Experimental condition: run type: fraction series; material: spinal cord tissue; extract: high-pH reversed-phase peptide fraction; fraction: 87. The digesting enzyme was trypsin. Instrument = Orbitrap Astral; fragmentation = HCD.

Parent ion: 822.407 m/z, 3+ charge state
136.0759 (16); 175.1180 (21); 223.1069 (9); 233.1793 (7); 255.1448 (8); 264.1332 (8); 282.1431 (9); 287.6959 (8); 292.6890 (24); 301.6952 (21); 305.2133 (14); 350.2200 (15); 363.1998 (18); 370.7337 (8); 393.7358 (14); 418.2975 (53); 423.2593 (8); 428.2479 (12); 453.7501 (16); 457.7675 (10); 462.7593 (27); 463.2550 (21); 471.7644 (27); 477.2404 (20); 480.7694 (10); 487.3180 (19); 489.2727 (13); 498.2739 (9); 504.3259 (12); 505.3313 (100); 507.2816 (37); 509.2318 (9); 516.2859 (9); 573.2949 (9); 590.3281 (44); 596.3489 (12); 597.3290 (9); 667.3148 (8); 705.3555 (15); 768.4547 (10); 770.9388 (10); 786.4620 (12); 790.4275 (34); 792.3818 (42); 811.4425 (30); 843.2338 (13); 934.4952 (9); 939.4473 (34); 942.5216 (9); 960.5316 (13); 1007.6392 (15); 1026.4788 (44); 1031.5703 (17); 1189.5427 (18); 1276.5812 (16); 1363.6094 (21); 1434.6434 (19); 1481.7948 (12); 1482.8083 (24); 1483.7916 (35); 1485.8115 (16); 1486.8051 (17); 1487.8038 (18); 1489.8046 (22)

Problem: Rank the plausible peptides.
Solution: [TMTpro]-LSPPSSSAASSYSFSDLNSTR
Confidence: high

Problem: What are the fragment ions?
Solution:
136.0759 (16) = immonium Y; 175.1180 (21) = y1; 223.1069 (9) = unknown; 233.1793 (7) = unknown; 255.1448 (8) = unknown; 264.1332 (8) = SPP-H2O internal; 282.1431 (9) = SPP internal; 287.6959 (8) = unknown; 292.6890 (24) = unknown; 301.6952 (21) = unknown; 305.2133 (14) = intact tag; 350.2200 (15) = unknown; 363.1998 (18) = y3; 370.7337 (8) = unknown; 393.7358 (14) = unknown; 418.2975 (53) = b1; 423.2593 (8) = unknown; 428.2479 (12) = unknown; 453.7501 (16) = unknown; 457.7675 (10) = unknown; 462.7593 (27) = unknown; 463.2550 (21) = unknown; 471.7644 (27) = unknown; 477.2404 (20) = y4; 480.7694 (10) = unknown; 487.3180 (19) = b2-H2O; 489.2727 (13) = unknown; 498.2739 (9) = unknown; 504.3259 (12) = unknown; 505.3313 (100) = b2; 507.2816 (37) = unknown; 509.2318 (9) = unknown; 516.2859 (9) = unknown; 573.2949 (9) = y5-NH3; 590.3281 (44) = y5; 596.3489 (12) = unknown; 597.3290 (9) = unknown; 667.3148 (8) = unknown; 705.3555 (15) = y6; 768.4547 (10) = b5-H2O; 770.9388 (10) = unknown; 786.4620 (12) = b5; 790.4275 (34) = unknown; 792.3818 (42) = y7; 811.4425 (30) = unknown; 843.2338 (13) = unknown; 934.4952 (9) = unknown; 939.4473 (34) = y8; 942.5216 (9) = b7-H2O; 960.5316 (13) = b7; 1007.6392 (15) = unknown; 1026.4788 (44) = y9; 1031.5703 (17) = b8; 1189.5427 (18) = y10; 1276.5812 (16) = y11; 1363.6094 (21) = y12; 1434.6434 (19) = y13; 1481.7948 (12) = unknown; 1482.8083 (24) = unknown; 1483.7916 (35) = unknown; 1485.8115 (16) = unknown; 1486.8051 (17) = unknown; 1487.8038 (18) = unknown; 1489.8046 (22) = unknown

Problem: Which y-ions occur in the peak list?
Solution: y1, y3, y4, y5, y6, y7, y8, y9, y10, y11, y12 and y13.